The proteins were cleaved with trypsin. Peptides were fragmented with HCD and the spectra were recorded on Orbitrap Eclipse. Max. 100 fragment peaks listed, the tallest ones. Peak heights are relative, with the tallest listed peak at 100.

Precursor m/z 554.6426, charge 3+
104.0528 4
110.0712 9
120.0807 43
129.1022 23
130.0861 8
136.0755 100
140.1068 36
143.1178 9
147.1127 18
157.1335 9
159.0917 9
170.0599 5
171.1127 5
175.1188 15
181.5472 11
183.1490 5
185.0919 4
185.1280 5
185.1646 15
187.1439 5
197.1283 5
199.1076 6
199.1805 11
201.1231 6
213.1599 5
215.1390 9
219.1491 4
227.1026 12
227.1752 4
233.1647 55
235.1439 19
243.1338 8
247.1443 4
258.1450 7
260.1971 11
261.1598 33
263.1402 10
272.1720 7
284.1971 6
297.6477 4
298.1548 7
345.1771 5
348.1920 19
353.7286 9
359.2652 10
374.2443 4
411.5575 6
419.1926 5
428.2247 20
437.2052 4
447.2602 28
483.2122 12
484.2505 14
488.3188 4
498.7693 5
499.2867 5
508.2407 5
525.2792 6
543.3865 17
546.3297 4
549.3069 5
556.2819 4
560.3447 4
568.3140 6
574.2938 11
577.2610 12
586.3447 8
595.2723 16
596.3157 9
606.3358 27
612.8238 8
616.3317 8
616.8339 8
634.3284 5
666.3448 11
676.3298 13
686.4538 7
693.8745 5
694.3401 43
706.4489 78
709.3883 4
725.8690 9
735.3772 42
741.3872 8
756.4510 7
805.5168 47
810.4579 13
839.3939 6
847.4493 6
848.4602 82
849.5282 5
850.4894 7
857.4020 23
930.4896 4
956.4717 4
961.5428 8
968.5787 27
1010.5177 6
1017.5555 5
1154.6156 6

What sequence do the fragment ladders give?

With m/z 554.6426 and charge 3+, the precursor has a neutral mass of 1660.906 Da.

y ions, from the C-terminus, starting at water plus a proton (19.018):
y1 147.1127: +128.0949 = K
y2 260.1971: +113.0844 = L/I
y3 359.2652: +99.0681 = V
y 543.3865: +184.1213 = a gap (could be A + L/I, in either order)
y 706.4489: +163.0624 = Y
y 805.5168: +99.0679 = V
y 968.5787: +163.0619 = Y
Last y -> MH+ (whole peptide): 693.33 = a stretch of undetermined residues

The b series is read from the N-terminus and starts from a proton (1.007):
b2 258.1450: +257.1377 = a gap (could be E + K, or R + T, in either order)
b3 345.1771: +87.0321 = S
b4 508.2407: +163.0636 = Y
b5 595.2723: +87.0316 = S
b6 694.3401: +99.0678 = V
b7 857.4020: +163.0619 = Y
b8 956.4717: +99.0697 = V

Combined: [257.1377 Da]SYSVYVY[184.1213 Da]VLK. These steps give only the mass of each gap. I and L are not distinguished.

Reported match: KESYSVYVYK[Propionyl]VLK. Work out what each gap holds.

- KE: calculated 257.138, observed 257.1377
- K[Propionyl]: calculated 184.121, observed 184.1213
Calculated mass 1660.908 Da; observed 1660.906 Da.

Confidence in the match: 90%
Fragment annotation:
129.10	y1-H2O
130.09	y1-NH3
136.08	immonium Y
147.11	y1
258.15	b2
260.20	y2
345.18	b3
353.73	y5++
359.27	y3
437.21	int SYSV
447.26	int VYK[Propionyl]
508.24	b4
543.39	y4
546.33	int VYK[Propionyl]V
560.34	int YK[Propionyl]VL
577.26	b5-H2O
595.27	b5
666.34	a6
676.33	b6-H2O
694.34	b6
706.45	y5
805.52	y6
839.39	b7-H2O
857.40	b7
956.47	b8
968.58	y7